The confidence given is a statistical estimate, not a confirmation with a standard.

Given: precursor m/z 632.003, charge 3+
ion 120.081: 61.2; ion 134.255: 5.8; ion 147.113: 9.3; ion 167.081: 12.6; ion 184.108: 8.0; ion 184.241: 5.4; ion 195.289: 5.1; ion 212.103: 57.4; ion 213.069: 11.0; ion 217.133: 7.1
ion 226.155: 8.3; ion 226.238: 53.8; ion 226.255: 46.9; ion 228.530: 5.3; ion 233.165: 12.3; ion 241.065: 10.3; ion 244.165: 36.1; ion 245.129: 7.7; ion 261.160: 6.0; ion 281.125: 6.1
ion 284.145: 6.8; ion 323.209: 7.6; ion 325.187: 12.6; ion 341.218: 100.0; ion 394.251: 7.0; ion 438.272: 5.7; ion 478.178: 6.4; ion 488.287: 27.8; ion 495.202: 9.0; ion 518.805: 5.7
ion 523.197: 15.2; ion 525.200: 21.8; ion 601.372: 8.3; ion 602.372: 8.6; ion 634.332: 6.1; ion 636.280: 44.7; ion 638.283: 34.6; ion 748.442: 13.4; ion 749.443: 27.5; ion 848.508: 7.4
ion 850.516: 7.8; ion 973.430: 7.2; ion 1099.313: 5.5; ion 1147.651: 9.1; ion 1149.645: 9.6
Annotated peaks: 120.081 (immonium F), 147.113 (y1), 184.108 (internal PN-CO), 212.103 (internal PN), 213.069 (a2), 217.133 (internal FP-CO), 226.155 (y2-H2O), 233.165 (internal FI-CO), 241.065 (b2), 244.165 (y2), 245.129 (internal FP), 261.160 (internal FI), 323.209 (y3-H2O), 325.187 (internal PNL), 341.218 (y3), 438.272 (internal PNLL), 488.287 (y4), 495.202 (a5), 523.197 (b5), 601.372 (y5), 636.280 (b6), 748.442 (y6)
Putative peptide: C(+39.99)PAPNLLGGPSVFIFPPK
Confidence: medium, 70%
Alternative assignments: -
Measured neutral mass: 1892.987 Da

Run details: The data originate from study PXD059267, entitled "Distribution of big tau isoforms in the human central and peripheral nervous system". The sample was prepared from Homo sapiens. Proteins were digested with trypsin. Instrument used: Orbitrap Exploris 480. Fragmentation used: HCD.